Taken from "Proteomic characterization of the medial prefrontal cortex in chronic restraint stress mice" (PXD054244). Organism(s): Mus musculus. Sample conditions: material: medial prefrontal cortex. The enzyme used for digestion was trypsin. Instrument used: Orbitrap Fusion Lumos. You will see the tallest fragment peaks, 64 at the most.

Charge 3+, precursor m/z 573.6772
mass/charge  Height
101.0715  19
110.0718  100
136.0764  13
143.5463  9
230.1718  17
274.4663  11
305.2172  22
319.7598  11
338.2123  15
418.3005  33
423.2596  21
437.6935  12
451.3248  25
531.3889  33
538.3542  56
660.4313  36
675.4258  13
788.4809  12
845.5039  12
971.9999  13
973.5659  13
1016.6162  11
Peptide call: (tmtpro)-LIEQGAGAHSK(tmtpro)
Assignment confidence: 99%
Modifications: a TMTpro tag on the N-terminus and a TMTpro tag on K11; Mass error: +7.3 ppm; Matched intensity: 74%; Backbone bonds with an ion: 9 of 10; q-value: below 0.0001; Organism: Mus musculus; Observed mass: 1718.010 Da; Order taken from the database: A6-G7
What each peak is:
101.0715,imm. Q
110.0718,imm. H
305.2172,whole tag
338.2123,y3^2
418.3005,b1
451.3248,y1
531.3889,b2
538.3542,y2
660.4313,b3
788.4809,b4
845.5039,b5
973.5659,b7